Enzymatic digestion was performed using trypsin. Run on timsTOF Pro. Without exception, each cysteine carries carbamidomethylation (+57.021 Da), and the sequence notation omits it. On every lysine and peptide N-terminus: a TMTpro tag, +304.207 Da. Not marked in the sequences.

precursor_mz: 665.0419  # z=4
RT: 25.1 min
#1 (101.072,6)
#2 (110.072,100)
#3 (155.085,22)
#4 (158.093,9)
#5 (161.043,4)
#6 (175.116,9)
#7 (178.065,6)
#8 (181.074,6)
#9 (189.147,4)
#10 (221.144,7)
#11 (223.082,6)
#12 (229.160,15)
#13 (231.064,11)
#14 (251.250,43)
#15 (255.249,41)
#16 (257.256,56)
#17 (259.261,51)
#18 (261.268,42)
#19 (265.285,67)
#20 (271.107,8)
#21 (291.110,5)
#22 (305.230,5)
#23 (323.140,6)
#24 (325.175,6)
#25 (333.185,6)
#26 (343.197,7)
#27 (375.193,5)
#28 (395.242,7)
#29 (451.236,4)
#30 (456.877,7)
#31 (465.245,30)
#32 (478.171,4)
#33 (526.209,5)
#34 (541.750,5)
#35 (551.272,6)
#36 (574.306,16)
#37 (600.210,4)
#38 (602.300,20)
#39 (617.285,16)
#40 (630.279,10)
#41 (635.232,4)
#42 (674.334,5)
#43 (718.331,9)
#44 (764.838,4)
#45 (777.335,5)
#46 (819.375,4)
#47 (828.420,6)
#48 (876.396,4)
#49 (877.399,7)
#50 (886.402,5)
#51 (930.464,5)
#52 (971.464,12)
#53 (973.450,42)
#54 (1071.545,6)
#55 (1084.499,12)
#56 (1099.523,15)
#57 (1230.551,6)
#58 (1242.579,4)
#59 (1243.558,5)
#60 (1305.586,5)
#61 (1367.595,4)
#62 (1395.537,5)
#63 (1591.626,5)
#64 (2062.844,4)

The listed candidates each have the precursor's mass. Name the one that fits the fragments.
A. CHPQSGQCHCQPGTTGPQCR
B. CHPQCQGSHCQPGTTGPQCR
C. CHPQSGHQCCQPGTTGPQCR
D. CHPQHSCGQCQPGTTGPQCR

A: CHPQSGQCHCQPGTTGPQCR.

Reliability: 99%
Labelled peaks:
y1 +R: 175.116
y5: 617.285
y6 +T: 718.331
y7 +T: 819.375
y8 +G: 876.396
y9 +P: 973.450
b1 +C: 465.245
b2 +H: 602.300
b6: 971.464
b7 +Q: 1099.523
b8++ +C: 630.279
y1-NH3: 158.093
b7-NH3++: 541.750
a2: 574.306
imm Q: 101.072
imm H: 110.072